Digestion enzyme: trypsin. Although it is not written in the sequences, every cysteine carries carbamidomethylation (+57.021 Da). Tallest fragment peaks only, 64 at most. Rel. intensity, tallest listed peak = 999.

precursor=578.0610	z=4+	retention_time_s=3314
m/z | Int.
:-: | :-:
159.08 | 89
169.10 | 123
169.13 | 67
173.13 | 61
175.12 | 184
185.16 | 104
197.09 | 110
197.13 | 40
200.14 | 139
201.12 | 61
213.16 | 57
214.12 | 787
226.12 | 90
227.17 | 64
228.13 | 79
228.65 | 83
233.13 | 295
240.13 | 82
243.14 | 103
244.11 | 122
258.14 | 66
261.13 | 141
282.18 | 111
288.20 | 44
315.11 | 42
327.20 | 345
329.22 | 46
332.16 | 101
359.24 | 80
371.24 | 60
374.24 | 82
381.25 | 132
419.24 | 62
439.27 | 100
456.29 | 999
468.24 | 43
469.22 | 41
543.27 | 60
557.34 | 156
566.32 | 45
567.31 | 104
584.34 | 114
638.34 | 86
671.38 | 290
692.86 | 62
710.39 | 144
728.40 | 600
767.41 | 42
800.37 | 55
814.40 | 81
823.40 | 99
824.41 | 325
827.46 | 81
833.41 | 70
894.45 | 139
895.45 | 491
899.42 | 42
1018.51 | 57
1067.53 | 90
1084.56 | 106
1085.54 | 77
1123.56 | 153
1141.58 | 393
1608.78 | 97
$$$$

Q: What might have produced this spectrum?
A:
1. VNIVTGVGWNKGPCVGNTPAIR	99%

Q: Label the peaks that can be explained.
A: 175.12 -> y(1) | 288.20 -> y(2) | 359.24 -> y(3) | 456.29 -> y(4) | 228.65 -> y(4)²⁺ | 557.34 -> y(5) | 671.38 -> y(6) | 728.40 -> y(7) | 1084.56 -> y(10) | 1141.58 -> y(11) | 214.12 -> b(2) | 327.20 -> b(3) | 584.34 -> b(6) | 439.27 -> y(4)-NH3 | 710.39 -> y(7)-H2O | 1067.53 -> y(10)-NH3 | 1123.56 -> y(11)-H2O | 197.09 -> b(2)-NH3 | 567.31 -> b(6)-NH3 | 159.08 -> TG internal | 169.10 -> PA internal | 173.13 -> VT-CO internal | 185.16 -> IV-CO internal | 200.14 -> NI-CO internal | 201.12 -> VT internal | 213.16 -> IV internal | 228.13 -> NI internal | 240.13 -> VTG-H2O internal | 243.14 -> NK internal | 244.11 -> GW internal | 258.14 -> VTG internal | 282.18 -> PAI internal | 315.11 -> GPC internal
Probably mixed in: M(ox)LAGEAFPFR, charge 2, m/z 577.79; its peaks: 261.13 -> b(2) | 332.16 -> b(3) | 419.24 -> y(3) | 823.40 -> y(7) | 894.45 -> y(8)